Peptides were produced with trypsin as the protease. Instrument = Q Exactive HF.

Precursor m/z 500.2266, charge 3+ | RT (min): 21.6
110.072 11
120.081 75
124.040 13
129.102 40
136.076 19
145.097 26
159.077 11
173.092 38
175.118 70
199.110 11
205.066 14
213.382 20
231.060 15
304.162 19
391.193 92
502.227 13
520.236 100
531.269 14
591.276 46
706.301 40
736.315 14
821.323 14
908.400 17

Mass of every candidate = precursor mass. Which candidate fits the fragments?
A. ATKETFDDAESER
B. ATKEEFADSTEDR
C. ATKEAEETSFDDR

ATKETFDDAESER, choice A. The matched b and y ions number 10 for A, 3 for B and 2 for C.

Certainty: almost certain
Fragment annotation: 120.081 (immonium F); 145.097 (a2); 173.092 (b2); 175.118 (y1); 231.060 (internal DD); 304.162 (y2); 391.193 (y3); 502.227 (y4-H2O); 520.236 (y4); 531.269 (b5); 591.276 (y5); 706.301 (y6); 821.323 (y7); 908.400 (b8)